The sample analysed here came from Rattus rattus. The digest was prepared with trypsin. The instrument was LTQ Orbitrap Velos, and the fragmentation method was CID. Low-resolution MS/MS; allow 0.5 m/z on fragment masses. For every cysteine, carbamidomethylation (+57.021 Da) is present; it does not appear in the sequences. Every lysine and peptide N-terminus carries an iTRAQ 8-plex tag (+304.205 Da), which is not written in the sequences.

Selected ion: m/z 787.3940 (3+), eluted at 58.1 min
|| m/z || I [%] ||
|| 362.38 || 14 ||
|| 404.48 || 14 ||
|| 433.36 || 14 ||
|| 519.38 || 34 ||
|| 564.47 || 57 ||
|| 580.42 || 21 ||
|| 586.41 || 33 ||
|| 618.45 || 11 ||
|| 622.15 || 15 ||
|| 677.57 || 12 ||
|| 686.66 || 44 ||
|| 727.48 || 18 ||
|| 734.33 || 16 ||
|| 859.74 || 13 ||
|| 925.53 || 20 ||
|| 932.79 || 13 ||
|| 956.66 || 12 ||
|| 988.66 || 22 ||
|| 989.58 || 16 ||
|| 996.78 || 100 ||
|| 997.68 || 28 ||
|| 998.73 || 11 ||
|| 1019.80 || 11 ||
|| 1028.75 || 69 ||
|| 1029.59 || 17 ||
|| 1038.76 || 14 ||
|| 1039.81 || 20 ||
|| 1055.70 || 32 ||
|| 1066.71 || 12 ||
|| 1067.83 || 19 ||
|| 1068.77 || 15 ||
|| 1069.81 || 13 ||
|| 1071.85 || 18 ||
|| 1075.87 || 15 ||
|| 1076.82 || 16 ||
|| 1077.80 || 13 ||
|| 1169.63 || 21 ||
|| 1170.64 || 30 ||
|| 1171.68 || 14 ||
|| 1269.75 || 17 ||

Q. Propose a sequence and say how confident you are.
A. GAFFM[Oxidation]DEDEEVYKR
Match probability: 0.99
Not ruled out: nothing close

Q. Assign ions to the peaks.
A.
362.38 → b1
433.36 → b2
564.47 → y6^2
580.42 → b3
622.15 → y7^2
677.57 → y8-H2O^2
686.66 → y8^2
727.48 → b4